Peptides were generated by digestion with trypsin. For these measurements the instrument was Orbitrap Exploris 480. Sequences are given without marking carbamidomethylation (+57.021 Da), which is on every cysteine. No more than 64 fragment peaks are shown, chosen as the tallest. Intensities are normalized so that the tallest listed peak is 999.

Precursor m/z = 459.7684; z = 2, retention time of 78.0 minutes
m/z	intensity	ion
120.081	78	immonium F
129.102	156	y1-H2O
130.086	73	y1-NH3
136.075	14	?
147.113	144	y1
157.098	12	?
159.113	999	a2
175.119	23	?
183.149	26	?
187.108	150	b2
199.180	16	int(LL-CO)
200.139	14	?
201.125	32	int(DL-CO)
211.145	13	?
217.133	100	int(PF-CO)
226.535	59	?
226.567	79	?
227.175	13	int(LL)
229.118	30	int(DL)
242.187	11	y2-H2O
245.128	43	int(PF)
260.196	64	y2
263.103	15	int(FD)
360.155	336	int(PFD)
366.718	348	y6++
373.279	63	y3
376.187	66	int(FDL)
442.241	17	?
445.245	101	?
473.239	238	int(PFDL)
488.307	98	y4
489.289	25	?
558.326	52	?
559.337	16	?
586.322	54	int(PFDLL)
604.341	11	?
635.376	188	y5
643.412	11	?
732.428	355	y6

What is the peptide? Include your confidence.
SVPFDLLK, firm, 99%

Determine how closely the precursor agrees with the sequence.
We calculate m/z 459.7684, so the error is 0.0 ppm.

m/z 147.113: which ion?
The ion observed at m/z 147.113 is y1. It represents the last residue (K), charge 1+.